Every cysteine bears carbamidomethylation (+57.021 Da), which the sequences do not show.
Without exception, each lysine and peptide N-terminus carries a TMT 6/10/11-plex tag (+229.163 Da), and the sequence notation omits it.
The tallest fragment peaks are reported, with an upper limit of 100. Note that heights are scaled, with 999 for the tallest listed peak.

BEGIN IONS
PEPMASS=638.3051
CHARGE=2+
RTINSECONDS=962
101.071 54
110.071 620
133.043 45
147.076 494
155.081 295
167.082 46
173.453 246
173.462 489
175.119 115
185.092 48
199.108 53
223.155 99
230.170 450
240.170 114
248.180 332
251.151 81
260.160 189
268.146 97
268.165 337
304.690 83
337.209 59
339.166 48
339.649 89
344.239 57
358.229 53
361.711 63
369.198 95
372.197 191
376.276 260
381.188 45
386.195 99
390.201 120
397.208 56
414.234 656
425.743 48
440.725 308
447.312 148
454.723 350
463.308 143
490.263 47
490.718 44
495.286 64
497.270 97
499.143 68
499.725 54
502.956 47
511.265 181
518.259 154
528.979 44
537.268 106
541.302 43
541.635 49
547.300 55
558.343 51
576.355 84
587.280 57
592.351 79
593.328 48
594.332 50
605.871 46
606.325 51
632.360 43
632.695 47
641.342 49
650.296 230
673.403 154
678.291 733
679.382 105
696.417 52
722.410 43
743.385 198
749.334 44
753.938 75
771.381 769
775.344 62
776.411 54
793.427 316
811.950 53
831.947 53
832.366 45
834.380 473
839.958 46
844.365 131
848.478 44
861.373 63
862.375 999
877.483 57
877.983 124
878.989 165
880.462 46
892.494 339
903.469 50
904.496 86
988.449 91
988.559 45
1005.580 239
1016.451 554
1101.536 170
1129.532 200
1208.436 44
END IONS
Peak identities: y1 +Q (147.08), y2 +L (260.16), y4 +PG (414.23), b1 +C (390.20), b2 +Q (518.26), b3 +C (678.29), b4 +P (775.34), b5 +S (862.38), b7 +PG (1016.45), b8 +L (1129.53), y4-NH3 (397.21), b5-H2O (844.37), a2 (490.26), a3 (650.30), a5 (834.38), a7 (988.45), a8 (1101.54), internal PGL (268.17), internal PSPG (339.17), imm Q (101.07), imm C(cam) (133.04), whole tag (230.17)
Proposed sequence: CQCPSPGLQ
How sure: 0.99
Calculated mass: 1274.5950 Da
Matched intensity: 40%
Cleavages seen: 7 of 8
Source protein: Nephronectin (NPNT, Q6UXI9)
Position in protein: 151-159
Taxon: Homo sapiens
Order taken from the database: P6-G7

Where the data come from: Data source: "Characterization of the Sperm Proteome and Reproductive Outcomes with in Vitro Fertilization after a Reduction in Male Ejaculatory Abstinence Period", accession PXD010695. Organism of origin: Homo sapiens. Sample details: material: sperm from semen; clinical group: normal. The protein sample was treated with trypsin for digestion. MS2 spectra: HCD, acquired on Orbitrap Fusion.